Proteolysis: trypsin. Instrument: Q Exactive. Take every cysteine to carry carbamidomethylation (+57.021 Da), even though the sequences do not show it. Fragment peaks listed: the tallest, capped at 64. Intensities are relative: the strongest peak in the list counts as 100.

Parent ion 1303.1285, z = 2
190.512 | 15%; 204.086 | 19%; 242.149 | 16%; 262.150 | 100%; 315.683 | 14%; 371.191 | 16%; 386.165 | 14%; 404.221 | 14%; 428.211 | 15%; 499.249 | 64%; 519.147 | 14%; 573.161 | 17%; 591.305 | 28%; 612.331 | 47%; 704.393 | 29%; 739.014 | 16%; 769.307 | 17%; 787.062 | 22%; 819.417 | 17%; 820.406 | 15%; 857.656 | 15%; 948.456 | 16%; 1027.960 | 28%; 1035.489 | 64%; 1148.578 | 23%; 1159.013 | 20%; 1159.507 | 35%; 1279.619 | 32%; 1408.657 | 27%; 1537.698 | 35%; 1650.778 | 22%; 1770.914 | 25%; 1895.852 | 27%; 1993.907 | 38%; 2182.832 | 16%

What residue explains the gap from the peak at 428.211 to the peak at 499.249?
Gap: 71.038 | Match: alanine (A) | Residue mass: 71.037

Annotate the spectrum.
242.149 is int IQ, 262.150 is y2, 428.211 is b4, 499.249 is b5, 591.305 is y5, 612.331 is b6, 704.393 is y6, 819.417 is y7, 948.456 is y8, 1035.489 is y9, 1148.578 is y10, 1279.619 is y11, 1408.657 is y12, 1537.698 is y13, 1650.778 is y14, 1993.907 is y17

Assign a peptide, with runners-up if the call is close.
DAIQAIVDELEEMISEDITLDSR
Est. probability: 99%
Other possibilities: n/a